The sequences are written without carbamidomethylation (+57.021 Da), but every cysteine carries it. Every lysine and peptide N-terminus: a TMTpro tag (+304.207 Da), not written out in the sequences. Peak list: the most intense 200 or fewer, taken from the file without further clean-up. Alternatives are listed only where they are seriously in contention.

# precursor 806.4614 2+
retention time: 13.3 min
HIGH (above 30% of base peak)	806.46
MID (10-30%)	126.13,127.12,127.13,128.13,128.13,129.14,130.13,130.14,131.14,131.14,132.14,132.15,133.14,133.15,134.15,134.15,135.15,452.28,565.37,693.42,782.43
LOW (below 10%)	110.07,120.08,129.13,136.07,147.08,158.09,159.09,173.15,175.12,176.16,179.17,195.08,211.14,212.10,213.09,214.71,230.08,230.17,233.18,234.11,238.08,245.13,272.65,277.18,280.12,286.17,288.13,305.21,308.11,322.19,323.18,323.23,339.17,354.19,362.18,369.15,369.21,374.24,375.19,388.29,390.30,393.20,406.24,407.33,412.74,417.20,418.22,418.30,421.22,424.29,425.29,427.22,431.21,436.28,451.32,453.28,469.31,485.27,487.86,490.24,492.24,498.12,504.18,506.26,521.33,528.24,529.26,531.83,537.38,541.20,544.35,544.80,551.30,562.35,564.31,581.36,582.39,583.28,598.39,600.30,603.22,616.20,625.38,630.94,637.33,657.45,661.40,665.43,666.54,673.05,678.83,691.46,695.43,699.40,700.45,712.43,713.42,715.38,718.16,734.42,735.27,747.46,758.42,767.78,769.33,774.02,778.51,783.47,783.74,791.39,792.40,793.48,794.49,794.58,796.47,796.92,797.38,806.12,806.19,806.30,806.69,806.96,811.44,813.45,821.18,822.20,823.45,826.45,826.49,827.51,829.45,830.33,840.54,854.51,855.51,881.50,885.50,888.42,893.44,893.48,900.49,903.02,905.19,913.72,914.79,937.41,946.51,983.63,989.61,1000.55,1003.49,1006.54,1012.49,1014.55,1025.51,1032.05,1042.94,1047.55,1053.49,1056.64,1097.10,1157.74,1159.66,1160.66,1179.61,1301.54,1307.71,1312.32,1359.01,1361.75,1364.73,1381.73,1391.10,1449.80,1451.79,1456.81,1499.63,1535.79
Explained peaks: y1 +K 451.32; y2 +F 598.39; y3 +C 758.42; y4 +A 829.45; y5 +A 900.49; y6 +F 1047.55; y7 +L 1160.66; b1 +F 452.28; b2 +L 565.37; b3 +F 712.43; b4 +A 783.47; b5 +A 854.51; b6 +C 1014.55; y2-NH3 581.36; y4-H2O 811.44; a1 424.29; a2 537.38; prec^2+ 806.46; imm(F) 120.08; tag ion 305.21; tag reporter 126.13; tag reporter 127.12; tag reporter 127.13; tag reporter 128.13; tag reporter 128.13; tag reporter 129.13; tag reporter 129.14; tag reporter 130.13; tag reporter 130.14; tag reporter 131.14; tag reporter 131.14; tag reporter 132.14; tag reporter 132.15; tag reporter 133.14; tag reporter 133.15; tag reporter 134.15; tag reporter 134.15; tag reporter 135.15; a1 iso1 425.29; prec^2+ iso1 806.96
Proposed peptide: FLFAACFK
Reliability: high, 99%
PTMs: only the fixed ones | Bonds covered: 7 of 7 | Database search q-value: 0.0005 | Source protein: Leucine-rich repeat LGI family member 4 (LGI4, Q8N135) | Protein positions: 515-522 | Taxon: Homo sapiens | Neutral mass: 1610.908 Da

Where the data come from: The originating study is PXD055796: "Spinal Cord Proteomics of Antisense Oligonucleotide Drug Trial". The biological source of the sample is Homo sapiens. Enzyme: trypsin. MS2 spectra: HCD, acquired on Orbitrap Astral.